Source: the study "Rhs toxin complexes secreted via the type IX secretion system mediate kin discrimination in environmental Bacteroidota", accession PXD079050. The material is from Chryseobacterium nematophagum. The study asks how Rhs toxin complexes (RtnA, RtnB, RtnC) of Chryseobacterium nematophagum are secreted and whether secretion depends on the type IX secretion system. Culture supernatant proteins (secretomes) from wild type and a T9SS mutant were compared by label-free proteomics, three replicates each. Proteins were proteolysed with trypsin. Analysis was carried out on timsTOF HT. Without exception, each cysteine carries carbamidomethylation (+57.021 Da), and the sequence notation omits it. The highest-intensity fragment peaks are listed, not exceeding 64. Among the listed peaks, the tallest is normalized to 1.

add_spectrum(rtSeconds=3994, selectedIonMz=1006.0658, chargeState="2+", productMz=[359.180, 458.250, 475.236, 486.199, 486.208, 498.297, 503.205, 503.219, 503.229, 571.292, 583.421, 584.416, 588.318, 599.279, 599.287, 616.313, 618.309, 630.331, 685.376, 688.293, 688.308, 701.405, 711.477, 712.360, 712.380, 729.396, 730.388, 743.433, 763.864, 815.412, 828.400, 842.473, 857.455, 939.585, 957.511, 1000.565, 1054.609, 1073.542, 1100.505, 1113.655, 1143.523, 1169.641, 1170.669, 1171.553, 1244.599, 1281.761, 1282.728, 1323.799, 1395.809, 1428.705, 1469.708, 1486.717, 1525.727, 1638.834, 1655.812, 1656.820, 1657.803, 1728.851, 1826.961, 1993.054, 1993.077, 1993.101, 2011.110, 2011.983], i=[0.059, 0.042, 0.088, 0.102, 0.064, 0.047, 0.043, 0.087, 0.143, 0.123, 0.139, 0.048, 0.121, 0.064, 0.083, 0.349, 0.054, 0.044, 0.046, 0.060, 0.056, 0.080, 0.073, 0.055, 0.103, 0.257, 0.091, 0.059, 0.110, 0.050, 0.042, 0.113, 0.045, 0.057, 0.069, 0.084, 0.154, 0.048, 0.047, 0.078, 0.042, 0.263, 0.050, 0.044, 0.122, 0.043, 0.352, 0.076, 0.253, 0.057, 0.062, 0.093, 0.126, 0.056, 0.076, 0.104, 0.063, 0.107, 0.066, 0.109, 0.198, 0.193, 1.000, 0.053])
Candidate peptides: {"LSGMNIIIN(deam)DLDQPLIIK": "99%"}
PTMs: deamidation on N9
Elemental formula: C90H155N21O28S
Calculated mass: 2010.1071 Da
Mass error: +4.9 ppm
Cleavages seen: 9 of 17
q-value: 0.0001
Source protein: starch synthase (D1631_15570, A0A3M7LAJ4)
Organism: Chryseobacterium nematophagum
Ion assignments: 475.236 a5+; 486.199 b5-NH3+; 503.229 b5+; 583.421 y5+; 588.318 a6+; 599.287 b6-NH3+; 616.313 b6+; 701.405 a7+; 711.477 y6+; 729.396 b7+; 842.473 b8+; 939.585 y8+; 957.511 b9+; 1054.609 y9+; 1169.641 y10+; 1282.728 y11+; 1395.809 y12+; 1428.705 b13+; 1638.834 b15+; 2011.110 precursor+